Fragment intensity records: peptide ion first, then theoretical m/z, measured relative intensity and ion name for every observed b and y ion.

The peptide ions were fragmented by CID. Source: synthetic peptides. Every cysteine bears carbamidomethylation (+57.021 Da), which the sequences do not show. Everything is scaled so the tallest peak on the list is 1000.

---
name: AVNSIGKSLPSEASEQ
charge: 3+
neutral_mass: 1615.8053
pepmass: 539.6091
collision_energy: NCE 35
peak_list:
  171.113: 37  # b2
  276.119: 49  # y2
  285.156: 24  # b3
  335.698: 37  # b7^2+
  363.151: 61  # y3
  372.188: 49  # b4
  379.214: 24  # b8^2+
  434.188: 73  # y4
  435.756: 573  # b9^2+
  484.282: 61  # b10^2+
  485.272: 354  # b5
  527.798: 463  # b11^2+
  563.231: 37  # y5
  566.778: 305  # y11^2+
  592.320: 122  # b12^2+
  623.320: 98  # y12^2+
  627.838: 207  # b13^2+
  650.263: 85  # y6
  666.836: 122  # y13^2+
  670.388: 110  # b7
  671.354: 219  # b14^2+
  723.857: 219  # y14^2+
  735.875: 1000  # b15^2+
  747.316: 634  # y7
  757.420: 98  # b8
  773.391: 24  # y15^2+
  860.400: 37  # y8
  870.504: 366  # b9

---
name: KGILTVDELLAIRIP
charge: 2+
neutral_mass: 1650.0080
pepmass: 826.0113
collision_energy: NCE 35
peak_list:
  299.208: 30  # b3
  364.221: 10  # b7^2+
  385.256: 50  # y3
  398.276: 10  # y7^2+
  412.292: 40  # b4
  428.742: 20  # b8^2+
  498.340: 30  # y4
  513.340: 20  # b5
  541.826: 10  # b10^2+
  569.377: 90  # y5
  569.845: 20  # y10^2+
  577.345: 20  # b11^2+
  612.408: 70  # b6
  633.887: 20  # b12^2+
  676.911: 40  # y12^2+
  682.461: 90  # y6
  711.938: 300  # b13^2+
  727.435: 80  # b7
  733.453: 70  # y13^2+
  761.964: 80  # y14^2+
  768.480: 1000  # b14^2+
  795.545: 110  # y7
  856.477: 50  # b8
  924.588: 120  # y8
  969.562: 20  # b9
  1039.615: 80  # y9
  1082.646: 40  # b10
  1138.683: 50  # y10
  1153.683: 30  # b11
  1239.731: 100  # y11
  1266.767: 40  # b12
  1352.815: 50  # y12
  1465.899: 20  # y13
  1522.920: 20  # y14
  1535.952: 20  # b14

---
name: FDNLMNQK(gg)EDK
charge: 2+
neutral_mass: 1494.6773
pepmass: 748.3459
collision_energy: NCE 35
peak_list:
  262.140: 90  # y2
  263.103: 60  # b2
  377.146: 190  # b3
  381.193: 30  # y5^2+
  391.182: 90  # y3
  490.230: 170  # b4
  503.735: 50  # y7^2+
  560.277: 60  # y8^2+
  617.780: 540  # b9^2+
  621.270: 200  # b5
  633.320: 260  # y4
  674.812: 130  # y10^2+
  675.293: 60  # b10^2+
  735.313: 40  # b6
  761.379: 130  # y5
  863.372: 70  # b7
  875.422: 1000  # y6
  1006.462: 830  # y7
  1105.510: 90  # b8
  1119.546: 180  # y8
  1233.589: 50  # y9
  1234.552: 160  # b9
  1348.616: 20  # y10
  1349.579: 90  # b10

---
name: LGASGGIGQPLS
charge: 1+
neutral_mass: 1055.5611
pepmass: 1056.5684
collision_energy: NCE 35
peak_list:
  316.187: 32  # y3
  443.225: 32  # b6
  444.245: 21  # y4
  501.267: 11  # y5
  556.309: 105  # b7
  613.330: 53  # b8
  614.351: 32  # y6
  671.372: 63  # y7
  728.394: 74  # y8
  741.389: 863  # b9
  815.426: 105  # y9
  838.442: 137  # b10
  886.463: 63  # y10
  943.484: 42  # y11
  951.526: 1000  # b11

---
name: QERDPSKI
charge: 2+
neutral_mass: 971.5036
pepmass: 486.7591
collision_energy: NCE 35
peak_list:
  260.197: 30  # y2
  313.648: 100  # b5^2+
  357.164: 30  # b6^2+
  358.208: 20  # y6^2+
  421.212: 230  # b7^2+
  422.730: 60  # y7^2+
  444.282: 1000  # y4
  529.237: 960  # b4
  559.309: 20  # y5
  713.321: 80  # b6
  715.410: 30  # y6
  841.416: 20  # b7

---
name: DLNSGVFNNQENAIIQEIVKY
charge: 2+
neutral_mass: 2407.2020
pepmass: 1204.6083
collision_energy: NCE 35
peak_list:
  409.245: 117  # y3
  430.193: 17  # b4
  487.215: 67  # b5
  522.329: 150  # y4
  586.283: 133  # b6
  651.371: 217  # y5
  660.364: 17  # y11^2+
  733.352: 83  # b7
  779.430: 483  # y6
  781.415: 150  # y13^2+
  838.436: 50  # y14^2+
  847.394: 67  # b8
  892.514: 1000  # y7
  911.970: 133  # y15^2+
  961.437: 50  # b9
  990.015: 33  # y17^2+
  1005.598: 317  # y8
  1033.531: 67  # y18^2+
  1076.635: 217  # y9
  1089.496: 83  # b10
  1090.553: 300  # y19^2+
  1147.095: 67  # y20^2+
  1218.539: 50  # b11
  1319.721: 183  # y11
  1332.582: 33  # b12
  1403.619: 133  # b13
  1447.779: 83  # y12
  1516.703: 200  # b14
  1561.822: 167  # y13
  1629.787: 117  # b15
  1675.865: 167  # y14
  1757.845: 50  # b16
  1822.933: 150  # y15
  1886.888: 33  # b17
  1922.002: 17  # y16
  1999.972: 17  # b18

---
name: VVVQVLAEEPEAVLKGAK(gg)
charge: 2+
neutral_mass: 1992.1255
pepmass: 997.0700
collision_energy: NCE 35
peak_list:
  298.213: 10  # b3
  332.193: 20  # y2
  389.214: 100  # y3
  426.271: 80  # b4
  517.309: 150  # y4
  525.340: 100  # b5
  630.393: 230  # y5
  638.424: 140  # b6
  709.461: 110  # b7
  729.462: 100  # y6
  734.904: 20  # y13^2+
  784.438: 20  # y14^2+
  800.499: 110  # y7
  802.967: 10  # b15^2+
  831.477: 10  # b16^2+
  838.503: 150  # b8
  848.467: 50  # y15^2+
  866.996: 20  # b17^2+
  898.002: 140  # y16^2+
  929.541: 30  # y8
  947.536: 10  # y17^2+
  967.546: 270  # b9
  1026.594: 1000  # y9
  1155.637: 410  # y10
  1193.641: 20  # b11
  1264.678: 60  # b12
  1284.679: 400  # y11
  1355.717: 500  # y12
  1363.747: 110  # b13
  1468.801: 330  # y13
  1476.831: 60  # b14
  1567.869: 90  # y14
  1604.926: 10  # b15
  1661.947: 30  # b16
  1695.928: 20  # y15
  1732.984: 180  # b17

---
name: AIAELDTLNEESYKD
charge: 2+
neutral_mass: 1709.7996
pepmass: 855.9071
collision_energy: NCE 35
peak_list:
  256.166: 30  # b3
  262.140: 160  # y2
  385.208: 230  # b4
  425.203: 170  # y3
  442.685: 10  # y7^2+
  498.292: 260  # b5
  499.227: 60  # y8^2+
  512.235: 460  # y4
  607.265: 30  # y10^2+
  613.319: 220  # b6
  641.278: 350  # y5
  663.807: 70  # y11^2+
  714.367: 300  # b7
  728.328: 130  # y12^2+
  763.846: 540  # y13^2+
  770.320: 320  # y6
  789.388: 280  # b14^2+
  820.388: 100  # y14^2+
  827.451: 650  # b8
  884.363: 1000  # y7
  941.494: 150  # b9
  997.447: 360  # y8
  1070.536: 270  # b10
  1098.495: 470  # y9
  1199.579: 380  # b11
  1213.522: 860  # y10
  1286.611: 190  # b12
  1326.606: 290  # y11
  1449.674: 480  # b13
  1455.649: 100  # y12
  1526.686: 100  # y13

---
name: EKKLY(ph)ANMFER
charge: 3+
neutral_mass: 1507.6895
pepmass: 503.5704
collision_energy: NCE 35
peak_list:
  175.119: 110  # y1
  226.119: 60  # y3^2+
  258.145: 10  # b2
  291.639: 80  # y4^2+
  304.162: 180  # y2
  348.660: 100  # y5^2+
  371.680: 20  # b5^2+
  384.179: 110  # y6^2+
  386.240: 20  # b3
  407.199: 30  # b6^2+
  451.230: 1000  # y3
  464.220: 70  # b7^2+
  529.741: 110  # b8^2+
  562.236: 30  # y8^2+
  582.270: 500  # y4
  603.275: 30  # b9^2+
  626.283: 90  # y9^2+
  667.796: 50  # b10^2+
  690.331: 40  # y10^2+
  696.313: 190  # y5
  742.354: 210  # b5
  767.350: 50  # y6
  813.391: 30  # b6
  927.434: 30  # b7

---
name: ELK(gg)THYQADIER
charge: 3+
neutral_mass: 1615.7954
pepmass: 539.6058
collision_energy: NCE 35
peak_list:
  175.119: 30  # y1
  243.134: 40  # b2
  304.162: 30  # y2
  366.188: 20  # y6^2+
  417.246: 170  # y3
  443.725: 20  # b6^2+
  447.719: 330  # y7^2+
  485.272: 70  # b3
  516.249: 250  # y8^2+
  532.273: 100  # y4
  566.773: 1000  # y9^2+
  600.786: 50  # b9^2+
  603.310: 250  # y5
  657.328: 20  # b10^2+
  687.842: 480  # y10^2+
  721.849: 20  # b11^2+
  723.378: 20  # b5
  731.368: 140  # y6
  744.384: 130  # y11^2+
  894.432: 80  # y7

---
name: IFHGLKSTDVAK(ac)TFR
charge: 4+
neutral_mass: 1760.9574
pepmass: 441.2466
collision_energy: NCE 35
peak_list:
  175.119: 10  # y1
  212.121: 30  # y3^2+
  232.811: 40  # b6^3+
  261.160: 30  # b2
  297.174: 150  # y4^2+
  322.187: 100  # y2
  332.692: 180  # y5^2+
  333.847: 30  # b9^3+
  348.713: 20  # b6^2+
  366.870: 50  # b10^3+
  382.227: 20  # y6^2+
  390.549: 270  # b11^3+
  398.219: 20  # b3
  423.235: 530  # y3
  447.250: 50  # b12^3+
  480.933: 130  # b13^3+
  500.267: 210  # b9^2+
  501.276: 40  # y13^3+
  529.956: 10  # b14^3+
  549.801: 1000  # b10^2+
  568.324: 20  # b5
  585.319: 240  # b11^2+
  593.341: 690  # y4
  664.378: 30  # y5
  670.372: 90  # b12^2+
  696.419: 20  # b6

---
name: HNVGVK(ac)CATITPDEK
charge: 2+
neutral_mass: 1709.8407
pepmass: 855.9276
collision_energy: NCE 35
peak_list:
  252.109: 40  # b2
  276.155: 180  # y2
  351.178: 100  # b3
  391.182: 70  # y3
  402.211: 10  # y7^2+
  408.199: 30  # b4
  419.205: 20  # b7^2+
  437.729: 40  # y8^2+
  488.235: 780  # y4
  505.248: 30  # b9^2+
  507.267: 110  # b5
  561.790: 140  # b10^2+
  589.283: 900  # y5
  612.314: 60  # b11^2+
  652.332: 30  # y11^2+
  660.840: 50  # b12^2+
  677.373: 380  # b6
  680.842: 60  # y12^2+
  702.367: 150  # y6
  718.354: 20  # b13^2+
  730.377: 90  # y13^2+
  782.875: 80  # b14^2+
  787.398: 110  # y14^2+
  803.415: 110  # y7
  837.404: 830  # b7
  874.452: 160  # y8
  908.441: 110  # b8
  1009.488: 150  # b9
  1034.482: 420  # y9
  1122.572: 820  # b10
  1204.588: 390  # y10
  1223.620: 1000  # b11
  1303.656: 80  # y11
  1360.678: 590  # y12
  1435.700: 620  # b13
  1459.746: 600  # y13
  1564.742: 110  # b14
  1573.789: 120  # y14